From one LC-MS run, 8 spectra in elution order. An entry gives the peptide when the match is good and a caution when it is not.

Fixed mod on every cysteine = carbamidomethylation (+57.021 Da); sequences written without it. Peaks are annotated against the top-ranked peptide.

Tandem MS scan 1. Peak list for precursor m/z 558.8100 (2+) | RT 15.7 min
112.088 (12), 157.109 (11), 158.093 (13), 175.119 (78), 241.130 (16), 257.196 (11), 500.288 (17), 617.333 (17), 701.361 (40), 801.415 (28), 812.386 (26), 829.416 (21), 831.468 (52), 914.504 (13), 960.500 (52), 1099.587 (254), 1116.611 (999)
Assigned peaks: 175.119 y1, 617.333 y5, 831.468 y7, 960.500 y8, 500.288 b4, 701.361 b6, 829.416 b7, 157.109 y1-H2O, 158.093 y1-NH3, 812.386 b7-NH3, 1116.611 precursor, 112.088 immonium R-NH3
Peptide matches:
1) RETISNQIR 98%
Monoisotopic mass: 1115.6047 Da

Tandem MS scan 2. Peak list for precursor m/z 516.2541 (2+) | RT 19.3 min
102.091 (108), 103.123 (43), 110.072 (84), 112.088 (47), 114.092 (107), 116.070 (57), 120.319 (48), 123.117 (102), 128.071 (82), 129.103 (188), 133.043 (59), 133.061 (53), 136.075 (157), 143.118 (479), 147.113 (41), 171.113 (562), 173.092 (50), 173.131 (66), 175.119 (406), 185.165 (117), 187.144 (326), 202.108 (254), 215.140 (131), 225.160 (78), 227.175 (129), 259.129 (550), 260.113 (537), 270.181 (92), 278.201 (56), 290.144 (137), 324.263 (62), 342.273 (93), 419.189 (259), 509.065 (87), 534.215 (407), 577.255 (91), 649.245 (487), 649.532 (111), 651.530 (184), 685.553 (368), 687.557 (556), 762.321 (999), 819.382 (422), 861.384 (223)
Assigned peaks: 175.119 y1, 290.144 y2, 419.189 y3, 534.215 y4, 649.245 y5, 762.321 y6, 171.113 b2, 270.181 b3, 143.118 a2, 112.088 immonium R-NH3
Peptide matches:
1) VAVLDDEDR 99%
Monoisotopic mass: 1030.4931 Da

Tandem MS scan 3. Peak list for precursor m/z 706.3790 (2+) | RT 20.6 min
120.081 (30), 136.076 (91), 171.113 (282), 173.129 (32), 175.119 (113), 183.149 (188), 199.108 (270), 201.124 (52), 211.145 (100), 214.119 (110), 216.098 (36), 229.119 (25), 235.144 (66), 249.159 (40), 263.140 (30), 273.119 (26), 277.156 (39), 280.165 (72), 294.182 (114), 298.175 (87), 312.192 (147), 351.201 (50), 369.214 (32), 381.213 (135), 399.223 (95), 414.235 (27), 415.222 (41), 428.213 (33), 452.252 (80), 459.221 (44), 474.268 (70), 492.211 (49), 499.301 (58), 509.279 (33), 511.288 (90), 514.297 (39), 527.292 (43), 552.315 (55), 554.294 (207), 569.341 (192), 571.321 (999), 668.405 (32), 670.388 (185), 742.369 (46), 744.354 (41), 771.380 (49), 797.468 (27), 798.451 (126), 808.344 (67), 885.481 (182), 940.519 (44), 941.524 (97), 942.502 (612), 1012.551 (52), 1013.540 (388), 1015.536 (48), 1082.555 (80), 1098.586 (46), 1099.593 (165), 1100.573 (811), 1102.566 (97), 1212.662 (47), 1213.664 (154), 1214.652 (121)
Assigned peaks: 175.119 y1, 474.268 y4, 571.321 y5, 670.388 y6, 798.451 y7, 885.481 y8, 942.502 y9, 1013.540 y10, 1100.573 y11, 1213.664 y12, 199.108 b2, 312.192 b3, 399.223 b4, 742.369 b8, 554.294 y5-NH3, 1082.555 y11-H2O, 294.182 b3-H2O, 381.213 b4-H2O, 452.252 b5-H2O, 171.113 a2, 173.129 LS-CO internal, 183.149 PL-CO internal, 201.124 LS internal, 211.145 PL internal, 216.098 SQ internal, 273.119 GSQ internal, 280.165 PLS-H2O internal, 298.175 PLS internal, 369.214 PLSA internal
Peptide matches:
1) TPLSAGSQVPPTTR 99%
Monoisotopic mass: 1410.7467 Da

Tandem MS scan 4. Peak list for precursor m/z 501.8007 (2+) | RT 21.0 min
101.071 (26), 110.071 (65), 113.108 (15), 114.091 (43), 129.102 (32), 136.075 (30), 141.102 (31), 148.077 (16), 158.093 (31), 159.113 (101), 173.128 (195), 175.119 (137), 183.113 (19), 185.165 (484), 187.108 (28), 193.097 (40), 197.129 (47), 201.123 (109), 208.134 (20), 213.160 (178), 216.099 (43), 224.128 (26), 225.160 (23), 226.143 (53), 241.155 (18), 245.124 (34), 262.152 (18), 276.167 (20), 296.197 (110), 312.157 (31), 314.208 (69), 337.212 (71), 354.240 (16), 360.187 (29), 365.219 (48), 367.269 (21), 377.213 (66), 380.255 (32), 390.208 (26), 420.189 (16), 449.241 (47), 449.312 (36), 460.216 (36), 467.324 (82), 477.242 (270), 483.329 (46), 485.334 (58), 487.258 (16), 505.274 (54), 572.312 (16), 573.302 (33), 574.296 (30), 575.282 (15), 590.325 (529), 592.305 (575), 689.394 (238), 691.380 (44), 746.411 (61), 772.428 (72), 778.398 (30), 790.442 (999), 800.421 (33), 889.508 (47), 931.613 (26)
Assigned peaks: 175.119 y1, 262.152 y2, 390.208 y3, 477.242 y4, 590.325 y5, 689.394 y6, 790.442 y7, 889.508 y8, 213.160 b2, 314.208 b3, 158.093 y1-NH3, 245.124 y2-NH3, 460.216 y4-NH3, 572.312 y5-H2O, 573.302 y5-NH3, 772.428 y7-H2O, 296.197 b3-H2O, 185.165 a2, 173.128 VT-CO internal, 183.113 VT-H2O internal, 201.123 VT internal, 216.099 SQ internal, 101.071 immonium Q
Peptide matches:
1) LVTVISQSR 99%
Monoisotopic mass: 1001.5869 Da

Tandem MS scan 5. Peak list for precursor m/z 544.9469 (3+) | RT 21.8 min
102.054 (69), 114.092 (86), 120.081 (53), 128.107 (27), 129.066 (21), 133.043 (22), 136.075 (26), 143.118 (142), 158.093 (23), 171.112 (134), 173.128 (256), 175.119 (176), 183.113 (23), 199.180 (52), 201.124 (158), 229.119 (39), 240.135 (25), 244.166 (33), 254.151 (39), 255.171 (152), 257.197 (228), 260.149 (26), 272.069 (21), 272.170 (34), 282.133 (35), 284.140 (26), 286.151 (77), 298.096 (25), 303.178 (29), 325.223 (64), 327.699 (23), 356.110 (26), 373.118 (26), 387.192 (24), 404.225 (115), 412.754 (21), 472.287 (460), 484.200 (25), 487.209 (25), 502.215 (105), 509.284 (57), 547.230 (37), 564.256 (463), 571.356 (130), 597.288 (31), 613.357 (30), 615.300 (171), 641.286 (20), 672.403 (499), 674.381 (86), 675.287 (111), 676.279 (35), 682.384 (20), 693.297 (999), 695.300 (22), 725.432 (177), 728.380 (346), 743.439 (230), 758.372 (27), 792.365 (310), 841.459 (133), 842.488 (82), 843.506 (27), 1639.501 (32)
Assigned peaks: 175.119 y1, 303.178 y2, 404.225 y3, 564.256 y4, 693.297 y5, 792.365 y6, 613.357 b5, 728.380 b6, 841.459 b7, 615.300 b10^2+, 158.093 y1-NH3, 286.151 y2-NH3, 547.230 y4-NH3, 675.287 y5-H2O, 199.180 a2, 201.124 DI-CO internal, 229.119 DI internal, 502.215 KEED internal, 102.054 immonium E, 133.043 immonium C(cam)
Peptide matches:
1) LLKEEDIVECTQR 99%
Monoisotopic mass: 1631.8189 Da

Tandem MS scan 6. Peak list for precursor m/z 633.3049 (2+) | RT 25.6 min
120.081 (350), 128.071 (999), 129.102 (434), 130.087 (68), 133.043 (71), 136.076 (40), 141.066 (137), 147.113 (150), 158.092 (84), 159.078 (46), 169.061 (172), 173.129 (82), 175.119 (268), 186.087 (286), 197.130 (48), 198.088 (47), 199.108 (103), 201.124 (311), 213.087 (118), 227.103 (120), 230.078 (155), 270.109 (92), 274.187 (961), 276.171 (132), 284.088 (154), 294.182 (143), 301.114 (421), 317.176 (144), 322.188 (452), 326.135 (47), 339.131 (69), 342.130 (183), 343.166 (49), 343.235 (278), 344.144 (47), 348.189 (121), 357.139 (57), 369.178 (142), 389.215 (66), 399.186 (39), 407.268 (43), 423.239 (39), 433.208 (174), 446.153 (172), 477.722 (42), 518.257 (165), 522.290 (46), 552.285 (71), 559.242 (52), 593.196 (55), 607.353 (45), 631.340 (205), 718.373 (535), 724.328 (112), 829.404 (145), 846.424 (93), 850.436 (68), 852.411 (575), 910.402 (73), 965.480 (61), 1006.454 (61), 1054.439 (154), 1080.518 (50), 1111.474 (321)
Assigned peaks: 147.113 y1, 294.182 y2, 407.268 y3, 522.290 y4, 852.411 y7, 1080.518 y9, 186.087 b2, 301.114 b3, 129.102 y1-H2O, 130.087 y1-NH3, 276.171 y2-H2O, 169.061 b2-NH3, 284.088 b3-NH3, 158.092 a2, 446.153 SEND internal, 120.081 immonium F
Peptide matches:
1) ANDISENDLFK 99%
Monoisotopic mass: 1264.5935 Da

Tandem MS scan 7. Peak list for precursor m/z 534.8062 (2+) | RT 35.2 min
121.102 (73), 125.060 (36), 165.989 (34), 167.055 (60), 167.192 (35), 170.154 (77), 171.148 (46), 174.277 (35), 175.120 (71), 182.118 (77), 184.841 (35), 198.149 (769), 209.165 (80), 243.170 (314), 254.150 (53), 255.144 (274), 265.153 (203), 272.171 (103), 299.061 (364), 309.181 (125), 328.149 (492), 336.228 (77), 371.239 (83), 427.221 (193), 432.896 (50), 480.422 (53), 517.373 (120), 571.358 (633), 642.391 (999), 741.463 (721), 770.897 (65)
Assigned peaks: 175.120 y1, 272.171 y2, 642.391 y5, 427.221 b4, 255.144 y2-NH3
Peptide matches:
1) DTPLEKLPR 30%

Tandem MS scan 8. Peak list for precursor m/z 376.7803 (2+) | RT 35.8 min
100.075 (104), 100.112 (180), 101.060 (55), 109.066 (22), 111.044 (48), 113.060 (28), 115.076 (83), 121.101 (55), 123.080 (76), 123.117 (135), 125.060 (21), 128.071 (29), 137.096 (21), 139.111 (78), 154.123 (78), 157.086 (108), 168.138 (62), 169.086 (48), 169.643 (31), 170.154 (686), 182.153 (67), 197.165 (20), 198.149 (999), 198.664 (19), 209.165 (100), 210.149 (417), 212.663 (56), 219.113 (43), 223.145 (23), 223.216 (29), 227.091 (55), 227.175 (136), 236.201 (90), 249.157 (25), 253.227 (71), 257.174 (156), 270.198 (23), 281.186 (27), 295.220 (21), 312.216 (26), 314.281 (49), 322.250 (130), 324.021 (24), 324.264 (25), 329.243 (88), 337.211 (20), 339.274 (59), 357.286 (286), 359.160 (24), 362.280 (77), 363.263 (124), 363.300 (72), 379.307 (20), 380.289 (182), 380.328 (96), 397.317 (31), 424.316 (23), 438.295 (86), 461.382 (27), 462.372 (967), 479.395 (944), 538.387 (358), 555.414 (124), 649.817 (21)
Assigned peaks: none made
Peptide matches: none found

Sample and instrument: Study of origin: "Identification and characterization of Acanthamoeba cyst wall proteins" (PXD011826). Taxon: Acanthamoeba castellanii str. Neff. Recorded for this sample: strain: Neff; material: purified mature cyst walls. The digesting enzyme was trypsin.